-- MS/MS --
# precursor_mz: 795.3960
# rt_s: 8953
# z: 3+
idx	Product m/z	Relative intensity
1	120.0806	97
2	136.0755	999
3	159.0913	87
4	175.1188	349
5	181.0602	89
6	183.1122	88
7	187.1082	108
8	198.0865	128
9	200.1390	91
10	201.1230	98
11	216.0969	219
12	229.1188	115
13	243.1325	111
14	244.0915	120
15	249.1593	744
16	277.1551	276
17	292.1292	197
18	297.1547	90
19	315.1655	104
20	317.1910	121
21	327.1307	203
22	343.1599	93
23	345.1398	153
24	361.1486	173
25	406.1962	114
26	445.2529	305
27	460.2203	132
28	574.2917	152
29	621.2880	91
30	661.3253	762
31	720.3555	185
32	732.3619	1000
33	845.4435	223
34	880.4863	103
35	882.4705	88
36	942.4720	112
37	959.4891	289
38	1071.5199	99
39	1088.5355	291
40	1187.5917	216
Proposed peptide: YIESQVYQSVVENLASEQAAR
Confidence: very high, 99%
PTMs: none | Molecular formula: C103H162N28O37 | Calculated mass: 2383.1656 Da | Mass error: +0.3 ppm | Intensity explained: 89% | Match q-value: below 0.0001 | Species: Proteus mirabilis | Observed mass: 2383.166 Da | Order taken from the database: Y1-I2, S4-Q5, Y7-V10
Interpreted peaks: y1+ = 175.1188; y3+ = 317.1910; y4+ = 445.2529; y5+ = 574.2917; y6+ = 661.3253; y7+ = 732.3619; y8+ = 845.4435; y9+ = 959.4891; y10+ = 1088.5355; y11+ = 1187.5917; b2+ = 277.1551; b3+ = 406.1962; b5+ = 621.2880; b6+ = 720.3555; y9-NH3+ = 942.4720; y10-NH3+ = 1071.5199; a2+ = 249.1593; int SV = 187.1082; int SQ-H2O = 198.0865; int VE-CO = 201.1230; int SQ = 216.0969; int VE = 229.1188; int IE = 243.1325; int EN = 244.0915; int YQ = 292.1292; int SQV-H2O = 297.1547; int SQV = 315.1655; int ESQ-H2O = 327.1307; int VEN = 343.1599; int ESQ = 345.1398; imm Y = 136.0755

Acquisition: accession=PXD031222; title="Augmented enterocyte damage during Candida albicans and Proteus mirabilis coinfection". Organisms in this study: Candida albicans and Proteus mirabilis HI4320. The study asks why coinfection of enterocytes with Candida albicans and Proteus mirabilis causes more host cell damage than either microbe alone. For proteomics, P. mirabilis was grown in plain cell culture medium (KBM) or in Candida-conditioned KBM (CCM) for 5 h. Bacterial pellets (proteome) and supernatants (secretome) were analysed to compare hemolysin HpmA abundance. Sample conditions: strain: HI4320; medium: KBM cell culture medium; treatment: none (unconditioned medium); time: 5 h. Proteolytic enzyme: trypsin. For these measurements the instrument was Q Exactive HF.